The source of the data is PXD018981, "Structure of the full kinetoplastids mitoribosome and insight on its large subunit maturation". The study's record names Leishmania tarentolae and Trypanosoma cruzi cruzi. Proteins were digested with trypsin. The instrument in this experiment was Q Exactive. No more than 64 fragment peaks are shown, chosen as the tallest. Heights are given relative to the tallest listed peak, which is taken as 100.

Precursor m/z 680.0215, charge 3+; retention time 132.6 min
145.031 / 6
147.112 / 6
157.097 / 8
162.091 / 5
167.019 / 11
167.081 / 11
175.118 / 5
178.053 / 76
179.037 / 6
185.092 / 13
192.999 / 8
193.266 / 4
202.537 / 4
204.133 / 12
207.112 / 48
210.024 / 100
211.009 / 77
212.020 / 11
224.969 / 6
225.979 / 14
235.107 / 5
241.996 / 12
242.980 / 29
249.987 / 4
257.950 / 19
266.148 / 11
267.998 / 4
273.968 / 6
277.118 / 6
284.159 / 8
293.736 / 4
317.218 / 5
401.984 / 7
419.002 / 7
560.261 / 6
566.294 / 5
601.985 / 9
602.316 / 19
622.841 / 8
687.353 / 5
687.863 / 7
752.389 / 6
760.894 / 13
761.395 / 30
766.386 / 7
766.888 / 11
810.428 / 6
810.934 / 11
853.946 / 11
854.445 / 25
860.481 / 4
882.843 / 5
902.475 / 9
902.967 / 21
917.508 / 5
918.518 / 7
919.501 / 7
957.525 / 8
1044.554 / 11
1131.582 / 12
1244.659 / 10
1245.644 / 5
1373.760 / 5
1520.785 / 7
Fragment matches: 147.11 y1, 204.13 y2, 317.22 y3, 860.48 y7, 957.53 y8, 1044.55 y9, 1131.58 y10, 566.29 y10++, 1244.66 y11, 622.84 y11++, 687.35 y12++, 1520.79 y13, 760.89 y13++, 810.43 y14++, 853.95 y15++, 902.48 y16++, 601.99 y16+++, 235.11 b2, 752.39 y13-NH3++, 207.11 a2, 266.15 int(PSV-H2O), 284.16 int(PSV), 602.32 y16+++ 13C, 810.93 y14++ 13C
Top hit: SFPSVFELSSPSRWNIGK
Conf.: confident, 99%
Molecular formula: C94H140N24O27; Calculated monoisotopic mass: 2037.0320 Da; Explained intensity: 29%; Bond coverage: 13 of 17; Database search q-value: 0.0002; Order taken from the database: S1-F2, S12-N15